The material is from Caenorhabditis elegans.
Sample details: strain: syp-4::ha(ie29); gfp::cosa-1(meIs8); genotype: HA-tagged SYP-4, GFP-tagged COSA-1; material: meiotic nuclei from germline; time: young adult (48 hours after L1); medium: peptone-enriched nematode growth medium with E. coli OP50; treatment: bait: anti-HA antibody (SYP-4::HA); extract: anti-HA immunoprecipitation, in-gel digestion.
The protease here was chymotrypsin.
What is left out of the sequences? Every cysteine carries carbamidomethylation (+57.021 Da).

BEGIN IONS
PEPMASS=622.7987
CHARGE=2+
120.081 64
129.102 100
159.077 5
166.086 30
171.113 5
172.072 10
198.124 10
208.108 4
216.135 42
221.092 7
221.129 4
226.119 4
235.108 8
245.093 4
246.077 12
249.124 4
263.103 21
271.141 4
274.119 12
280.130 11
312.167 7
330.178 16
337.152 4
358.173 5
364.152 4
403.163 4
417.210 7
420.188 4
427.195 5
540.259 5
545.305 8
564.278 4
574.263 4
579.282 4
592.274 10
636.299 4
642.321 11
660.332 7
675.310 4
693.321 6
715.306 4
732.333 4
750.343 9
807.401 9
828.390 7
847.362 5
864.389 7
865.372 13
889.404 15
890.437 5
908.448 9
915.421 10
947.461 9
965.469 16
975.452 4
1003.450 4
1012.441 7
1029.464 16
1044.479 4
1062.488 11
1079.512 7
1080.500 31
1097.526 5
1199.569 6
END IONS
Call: SKNSKDFTGNF
Confidence: 99%
Formula: C54H81N15O19; Bonds covered: 10 of 10; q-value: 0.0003; Organism: Caenorhabditis elegans; Order not shown by the fragments: none
Interpreted peaks: 120.081: Imm-F | 159.077: internal-TG | 166.086: y(1)+ | 172.072: internal-GN | 198.124: b(2)-H2O+ | 216.135: b(2)+ | 221.129: internal-FT-CO | 249.124: internal-FT | 263.103: y(2)-NH3+ | 280.130: y(2)+ | 312.167: b(3)-H2O+ | 330.178: b(3)+ | 337.152: y(3)+ | 364.152: internal-DFT | 417.210: b(4)+ | 420.188: y(4)-H2O+ | 540.259: b(10)++ | 545.305: b(5)+ | 579.282: y(10)++ | 642.321: b(6)-H2O+ | 660.332: b(6)+ | 807.401: b(7)+ | 828.390: y(7)+ | 890.437: b(8)-H2O+ | 908.448: b(8)+ | 915.421: y(8)+ | 947.461: b(9)-H2O+ | 965.469: b(9)+ | 1012.441: y(9)-NH3+ | 1029.464: y(9)+ | 1062.488: b(10)-NH3+ | 1079.512: b(10)+